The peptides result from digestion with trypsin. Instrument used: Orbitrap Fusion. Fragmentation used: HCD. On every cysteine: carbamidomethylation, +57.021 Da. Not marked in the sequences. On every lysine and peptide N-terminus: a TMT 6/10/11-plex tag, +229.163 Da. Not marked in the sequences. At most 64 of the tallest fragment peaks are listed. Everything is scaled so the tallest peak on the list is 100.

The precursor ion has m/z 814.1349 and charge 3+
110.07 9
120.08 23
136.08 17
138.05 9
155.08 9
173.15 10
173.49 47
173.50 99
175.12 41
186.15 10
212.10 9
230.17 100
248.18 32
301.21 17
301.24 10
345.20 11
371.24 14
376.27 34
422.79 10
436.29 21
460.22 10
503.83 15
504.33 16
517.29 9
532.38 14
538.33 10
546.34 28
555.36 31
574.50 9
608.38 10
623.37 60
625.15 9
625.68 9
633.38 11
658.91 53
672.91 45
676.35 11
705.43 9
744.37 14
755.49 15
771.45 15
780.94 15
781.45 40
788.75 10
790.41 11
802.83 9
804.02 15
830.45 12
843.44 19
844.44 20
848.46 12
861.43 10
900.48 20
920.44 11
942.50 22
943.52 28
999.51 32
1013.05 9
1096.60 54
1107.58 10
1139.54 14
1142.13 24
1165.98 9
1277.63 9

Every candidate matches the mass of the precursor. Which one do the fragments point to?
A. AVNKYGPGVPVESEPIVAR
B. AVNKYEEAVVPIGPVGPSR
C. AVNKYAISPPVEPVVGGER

A

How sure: almost certain, 99%
Peak identities: 136.08 is imm. Y; 175.12 is y(1); 212.10 is internal-GPG; 230.17 is intact tag; 301.21 is b(1); 436.29 is b(4)++; 538.33 is y(5)-NH3; 546.34 is b(6)++; 555.36 is y(5); 623.37 is b(8)++; 672.91 is b(9)++; 900.48 is y(8); 943.52 is b(14)++; 1096.60 is y(10)